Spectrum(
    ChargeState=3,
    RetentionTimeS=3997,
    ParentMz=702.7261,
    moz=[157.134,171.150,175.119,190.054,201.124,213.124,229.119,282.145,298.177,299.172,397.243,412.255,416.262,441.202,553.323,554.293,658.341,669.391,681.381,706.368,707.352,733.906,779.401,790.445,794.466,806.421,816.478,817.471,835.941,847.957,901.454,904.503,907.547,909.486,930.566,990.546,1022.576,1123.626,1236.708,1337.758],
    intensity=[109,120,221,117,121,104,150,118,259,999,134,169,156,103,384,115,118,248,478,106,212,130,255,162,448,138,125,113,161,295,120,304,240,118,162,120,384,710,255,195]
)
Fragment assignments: 175.119 y1 +R; 416.262 y3 +QI; 553.323 y4 +H; 681.381 y5 +Q; 794.466 y6 +L; 907.547 y7 +I; 1022.576 y8 +D; 1123.626 y9 +T; 1236.708 y10 +L; 1337.758 y11 +T; 733.906 y12++ +E; 790.445 y13++ +L; 847.957 y14++ +D; 904.503 y15++ +L; 299.172 b2 +NK(prop); 412.255 b3 +L; 282.145 b2-NH3; 201.124 int. LD-CO; 229.119 int. LD
Proposed sequence: NK(prop)LDLETLTDILQHQIR (fairly confident, 90%)
Monoisotopic mass: 2105.1481 Da | Matched intensity: 66% | Protein match: Arylamine N-acetyltransferase 1 (NAT1, P18440) | Residues: 17-33 | Precursor neutral mass: 2105.156 Da | Order taken from the database: N1-K2, Q15-I16

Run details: The biological source of the sample is Homo sapiens. Sample details: strain: U2OS; material: cells (histone gel bands from total extract). Digestion protease: trypsin. Instrument: Q Exactive HF, HCD.